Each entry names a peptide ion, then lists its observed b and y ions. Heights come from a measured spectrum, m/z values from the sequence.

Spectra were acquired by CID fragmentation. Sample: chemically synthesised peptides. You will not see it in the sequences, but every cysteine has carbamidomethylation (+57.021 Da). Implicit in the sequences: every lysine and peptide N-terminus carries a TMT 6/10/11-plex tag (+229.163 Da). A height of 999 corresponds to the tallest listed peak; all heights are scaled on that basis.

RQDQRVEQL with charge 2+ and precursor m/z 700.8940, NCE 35
386.271|50 b1
457.262|80 b5 2+
506.796|30 b6 2+
508.262|10 y8 2+
514.330|30 b2
571.317|290 b7 2+
629.357|999 b3
635.347|260 b8 2+
644.373|599 y5
757.415|20 b4
772.431|789 y6
887.458|30 y7
1015.517|40 y8

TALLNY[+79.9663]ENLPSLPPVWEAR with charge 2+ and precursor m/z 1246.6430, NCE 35
402.255|20 b2
515.339|50 b3
561.278|40 y4
628.423|60 b4
660.346|10 y5
742.466|50 b5
754.399|10 y13 2+
757.399|50 y6
854.452|999 y7
875.914|30 y14 2+
967.536|100 y8
985.496|80 b6
1054.568|50 y9
1081.538|100 y18 2+
1114.538|120 b7
1151.621|709 y10
1228.581|669 b8
1264.705|80 y11
1341.665|569 b9
1378.748|70 y12
1438.718|30 b10
1507.790|90 y13
1525.750|40 b11
1638.834|150 b12
1735.887|20 b13
1750.820|40 y14
1864.863|40 y15
1932.008|20 b15
1977.947|40 y16

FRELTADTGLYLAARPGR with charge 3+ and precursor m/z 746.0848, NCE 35
314.188|10 y6 2+
329.193|100 y3
370.730|20 y7 2+
377.239|20 b1
452.262|50 y8 2+
474.279|20 b6 2+
485.294|20 y4
508.804|20 y9 2+
531.793|290 b7 2+
533.340|20 b2
537.314|20 y10 2+
556.331|40 y5
582.317|20 b8 2+
587.838|999 y11 2+
610.827|180 b9 2+
627.369|70 y6
645.352|40 y12 2+
662.382|30 b3
667.369|260 b10 2+
680.870|30 y13 2+
731.394|220 y14 2+
748.901|50 b11 2+
775.466|10 b4
787.936|50 y15 2+
805.443|90 b12 2+
840.962|140 b13 2+
852.457|60 y16 2+
876.514|40 b5
903.516|30 y8
930.508|30 y17 2+
947.551|70 b6
954.531|250 b15 2+
1003.057|20 b16 2+
1031.568|130 b17 2+
1062.578|360 b7
1073.621|10 y10
1174.669|20 y11
1220.647|30 b9
1333.731|50 b10
1496.795|20 b11

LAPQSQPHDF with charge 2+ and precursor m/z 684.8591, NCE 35
343.254|60 b1
414.291|160 b2
418.172|70 y3
513.736|10 y9 2+
515.225|430 y4
544.806|270 b8 2+
602.320|609 b9 2+
639.403|100 b4
643.283|10 y5
726.435|70 b5
730.315|30 y6
854.493|999 b6
951.546|20 b7
955.427|90 y8
1026.464|30 y9

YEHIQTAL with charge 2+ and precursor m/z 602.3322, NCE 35
304.187|30 y3
386.713|45 b4 2+
432.245|60 y4
450.742|790 b5 2+
501.266|611 b6 2+
522.276|104 b2
536.785|999 b7 2+
545.329|104 y5
659.335|283 b3
772.419|418 b4
900.478|149 b5